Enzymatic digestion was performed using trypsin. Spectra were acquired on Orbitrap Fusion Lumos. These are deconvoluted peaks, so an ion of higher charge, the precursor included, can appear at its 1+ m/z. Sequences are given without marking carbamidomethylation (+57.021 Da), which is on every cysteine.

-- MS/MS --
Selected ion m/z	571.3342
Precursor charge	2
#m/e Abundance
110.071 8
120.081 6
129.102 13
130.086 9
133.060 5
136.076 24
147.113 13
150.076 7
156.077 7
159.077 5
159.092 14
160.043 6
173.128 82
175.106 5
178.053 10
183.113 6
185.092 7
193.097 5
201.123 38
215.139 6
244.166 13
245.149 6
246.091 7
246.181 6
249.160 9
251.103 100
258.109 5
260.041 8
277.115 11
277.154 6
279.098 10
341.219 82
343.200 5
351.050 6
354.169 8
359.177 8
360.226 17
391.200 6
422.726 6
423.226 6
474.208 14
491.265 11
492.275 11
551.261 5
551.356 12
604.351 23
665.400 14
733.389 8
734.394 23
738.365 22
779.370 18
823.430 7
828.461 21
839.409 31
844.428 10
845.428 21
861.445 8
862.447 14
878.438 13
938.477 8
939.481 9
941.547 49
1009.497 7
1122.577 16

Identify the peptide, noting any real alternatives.
TVLYNPLPPK
Chance of being right: 99%

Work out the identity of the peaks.
147.113 y1, 244.166 y2, 341.219 y3, 551.356 y5, 665.400 y6, 828.461 y7, 941.547 y8, 201.123 b2, 129.102 y1-H2O, 130.086 y1-NH3, 183.113 b2-H2O, 173.128 a2, 391.200 internal LYN, 136.076 immonium Y

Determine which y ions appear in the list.
y1, y2, y3, y5, y6, y7 and y8.

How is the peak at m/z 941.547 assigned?
mz=941.547; ion=y8; description=the last 8 residues (LYNPLPPK), charge 1+

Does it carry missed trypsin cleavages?
No, none.